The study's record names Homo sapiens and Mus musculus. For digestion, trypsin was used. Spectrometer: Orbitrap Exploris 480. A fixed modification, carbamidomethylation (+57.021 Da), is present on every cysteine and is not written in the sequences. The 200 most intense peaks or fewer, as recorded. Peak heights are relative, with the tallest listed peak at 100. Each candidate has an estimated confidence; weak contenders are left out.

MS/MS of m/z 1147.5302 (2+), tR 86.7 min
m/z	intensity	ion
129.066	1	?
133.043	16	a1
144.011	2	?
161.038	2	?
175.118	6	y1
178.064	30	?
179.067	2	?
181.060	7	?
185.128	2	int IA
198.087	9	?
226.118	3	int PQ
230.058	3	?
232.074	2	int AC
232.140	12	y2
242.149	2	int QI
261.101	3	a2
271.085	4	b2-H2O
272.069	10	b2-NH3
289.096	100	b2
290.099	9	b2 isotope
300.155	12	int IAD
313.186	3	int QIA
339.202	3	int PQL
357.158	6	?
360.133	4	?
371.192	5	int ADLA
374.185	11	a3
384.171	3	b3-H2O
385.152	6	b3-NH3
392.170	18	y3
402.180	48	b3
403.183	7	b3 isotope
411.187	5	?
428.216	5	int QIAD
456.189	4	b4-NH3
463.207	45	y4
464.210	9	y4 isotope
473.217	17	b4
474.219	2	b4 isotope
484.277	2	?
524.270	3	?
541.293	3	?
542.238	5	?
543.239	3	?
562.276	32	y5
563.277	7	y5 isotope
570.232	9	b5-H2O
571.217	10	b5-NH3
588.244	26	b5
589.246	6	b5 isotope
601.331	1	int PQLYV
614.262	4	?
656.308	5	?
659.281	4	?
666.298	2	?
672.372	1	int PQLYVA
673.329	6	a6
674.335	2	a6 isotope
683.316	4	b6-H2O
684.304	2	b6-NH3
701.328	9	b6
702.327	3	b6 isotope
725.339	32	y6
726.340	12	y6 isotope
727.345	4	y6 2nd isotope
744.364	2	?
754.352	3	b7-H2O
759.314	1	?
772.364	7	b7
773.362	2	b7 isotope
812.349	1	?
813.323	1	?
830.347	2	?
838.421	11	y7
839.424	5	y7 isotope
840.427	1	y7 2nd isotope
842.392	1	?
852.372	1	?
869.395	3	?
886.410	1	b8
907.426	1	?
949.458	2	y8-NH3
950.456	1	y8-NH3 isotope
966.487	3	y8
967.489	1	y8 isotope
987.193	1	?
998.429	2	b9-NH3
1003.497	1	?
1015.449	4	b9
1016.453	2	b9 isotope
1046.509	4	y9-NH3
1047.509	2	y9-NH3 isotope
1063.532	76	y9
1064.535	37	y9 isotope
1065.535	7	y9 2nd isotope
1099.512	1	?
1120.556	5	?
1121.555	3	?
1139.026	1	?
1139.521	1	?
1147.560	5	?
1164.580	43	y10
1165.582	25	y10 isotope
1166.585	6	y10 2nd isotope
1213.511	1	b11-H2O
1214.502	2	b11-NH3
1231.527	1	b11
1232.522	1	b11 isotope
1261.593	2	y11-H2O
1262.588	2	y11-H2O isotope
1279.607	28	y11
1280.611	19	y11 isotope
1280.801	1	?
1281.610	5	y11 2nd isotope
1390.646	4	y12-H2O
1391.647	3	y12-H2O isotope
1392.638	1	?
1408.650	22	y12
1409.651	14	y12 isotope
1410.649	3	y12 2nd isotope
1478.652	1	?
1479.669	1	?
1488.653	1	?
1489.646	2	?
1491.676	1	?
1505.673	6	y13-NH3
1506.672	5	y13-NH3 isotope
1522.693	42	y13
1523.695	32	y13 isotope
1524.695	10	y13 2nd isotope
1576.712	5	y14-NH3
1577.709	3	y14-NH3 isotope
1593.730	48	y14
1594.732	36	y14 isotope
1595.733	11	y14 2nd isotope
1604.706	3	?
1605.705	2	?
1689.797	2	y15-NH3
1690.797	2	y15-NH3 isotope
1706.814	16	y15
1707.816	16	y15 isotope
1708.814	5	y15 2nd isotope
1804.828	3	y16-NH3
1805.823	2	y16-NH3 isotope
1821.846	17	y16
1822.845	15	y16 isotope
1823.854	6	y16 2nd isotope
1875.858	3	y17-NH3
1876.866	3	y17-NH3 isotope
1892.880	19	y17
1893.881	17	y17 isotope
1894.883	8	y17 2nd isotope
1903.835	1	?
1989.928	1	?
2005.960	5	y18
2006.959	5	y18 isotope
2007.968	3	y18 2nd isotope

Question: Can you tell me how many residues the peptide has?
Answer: Residue count: 20.

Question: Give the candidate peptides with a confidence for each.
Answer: CQIADLANEDTPQLYVACGR
P(correct): 99%